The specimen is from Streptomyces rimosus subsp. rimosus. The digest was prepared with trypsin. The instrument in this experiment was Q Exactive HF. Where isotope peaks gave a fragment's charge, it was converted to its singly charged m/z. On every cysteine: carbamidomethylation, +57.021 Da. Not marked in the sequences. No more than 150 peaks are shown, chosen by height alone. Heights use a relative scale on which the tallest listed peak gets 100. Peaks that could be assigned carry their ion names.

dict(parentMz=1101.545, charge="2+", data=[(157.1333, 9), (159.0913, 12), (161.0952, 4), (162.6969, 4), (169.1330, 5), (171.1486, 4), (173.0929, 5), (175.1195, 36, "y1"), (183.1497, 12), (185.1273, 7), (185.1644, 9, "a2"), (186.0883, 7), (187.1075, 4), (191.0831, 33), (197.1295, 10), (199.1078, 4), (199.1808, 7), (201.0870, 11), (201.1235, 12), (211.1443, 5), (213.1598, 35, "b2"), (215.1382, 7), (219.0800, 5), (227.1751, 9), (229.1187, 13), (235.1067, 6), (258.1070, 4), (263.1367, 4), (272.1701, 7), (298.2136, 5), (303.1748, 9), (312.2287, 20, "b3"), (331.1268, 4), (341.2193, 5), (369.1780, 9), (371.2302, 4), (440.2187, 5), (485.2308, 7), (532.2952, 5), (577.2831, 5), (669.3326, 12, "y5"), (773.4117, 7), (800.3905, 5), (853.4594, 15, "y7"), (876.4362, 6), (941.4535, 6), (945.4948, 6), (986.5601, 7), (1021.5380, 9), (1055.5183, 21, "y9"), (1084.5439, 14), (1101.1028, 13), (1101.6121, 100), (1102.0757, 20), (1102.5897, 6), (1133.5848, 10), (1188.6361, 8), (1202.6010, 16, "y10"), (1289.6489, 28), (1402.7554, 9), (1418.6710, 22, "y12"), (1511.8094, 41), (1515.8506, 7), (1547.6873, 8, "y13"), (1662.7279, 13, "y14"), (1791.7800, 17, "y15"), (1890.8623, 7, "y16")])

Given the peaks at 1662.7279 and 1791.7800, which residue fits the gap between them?
Measured gap 129.0521 versus residue mass 129.0426: a match to glutamate (E).

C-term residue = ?
Residue: arginine (R).

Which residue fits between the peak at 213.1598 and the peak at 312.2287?
The spacing comes out at 99.0689. That corresponds to valine (V), residue mass 99.0684.

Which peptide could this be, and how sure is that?
VLVVEDEESFSDALSYMLR [fairly confident, 90%]

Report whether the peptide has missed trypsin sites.
Count: 0.

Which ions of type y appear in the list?
y1, y5, y7, y9, y10, y12, y13, y14, y15 and y16.

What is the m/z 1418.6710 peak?
Peak m/z 1418.6710 -> y12: the last 12 residues (ESFSDALSYMLR), charge 1+.

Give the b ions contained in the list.
b2 and b3.